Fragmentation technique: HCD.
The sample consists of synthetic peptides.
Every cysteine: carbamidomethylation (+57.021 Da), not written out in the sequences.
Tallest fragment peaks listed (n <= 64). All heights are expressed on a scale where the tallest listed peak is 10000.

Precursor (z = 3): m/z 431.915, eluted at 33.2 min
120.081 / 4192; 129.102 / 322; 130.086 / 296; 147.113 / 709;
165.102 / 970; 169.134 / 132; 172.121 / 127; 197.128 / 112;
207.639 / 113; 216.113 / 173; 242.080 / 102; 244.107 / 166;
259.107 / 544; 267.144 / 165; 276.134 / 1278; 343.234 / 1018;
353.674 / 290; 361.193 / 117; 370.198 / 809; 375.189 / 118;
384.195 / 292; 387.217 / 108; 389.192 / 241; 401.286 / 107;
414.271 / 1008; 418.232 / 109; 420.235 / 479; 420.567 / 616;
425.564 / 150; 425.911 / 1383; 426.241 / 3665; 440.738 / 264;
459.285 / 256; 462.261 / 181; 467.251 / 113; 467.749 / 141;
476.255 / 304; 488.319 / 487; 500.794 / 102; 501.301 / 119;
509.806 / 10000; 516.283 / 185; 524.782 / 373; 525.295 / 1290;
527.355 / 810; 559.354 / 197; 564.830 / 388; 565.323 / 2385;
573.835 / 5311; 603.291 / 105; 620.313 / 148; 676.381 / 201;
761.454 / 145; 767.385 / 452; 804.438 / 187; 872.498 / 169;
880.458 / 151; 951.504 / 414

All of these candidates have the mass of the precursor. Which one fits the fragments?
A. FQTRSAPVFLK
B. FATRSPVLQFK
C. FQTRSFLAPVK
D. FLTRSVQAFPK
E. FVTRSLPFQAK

C, namely FQTRSFLAPVK.

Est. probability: 99%
Marked peaks: {"509.81": "y9++", "573.84": "y10++", "120.08": "immonium F", "426.24": "prec-NH3+++", "565.32": "y10-NH3++", "425.91": "prec-H2O+++", "276.13": "b2", "343.23": "y3", "414.27": "y4", "527.36": "y5", "147.11": "y1", "259.11": "b2-NH3", "767.39": "b6", "951.50": "b8", "564.83": "y10-H2O++", "524.78": "b9++", "129.10": "y1-H2O", "476.26": "b8++", "130.09": "y1-NH3", "384.20": "b6++", "440.74": "b7++", "459.29": "y8++", "267.14": "b4++", "620.31": "b5", "761.45": "y7", "169.13": "internal-PV-CO", "172.12": "y3++", "375.19": "b6-H2O++", "467.25": "b8-H2O++", "207.64": "y4++", "197.13": "internal-PV", "603.29": "b5-NH3"}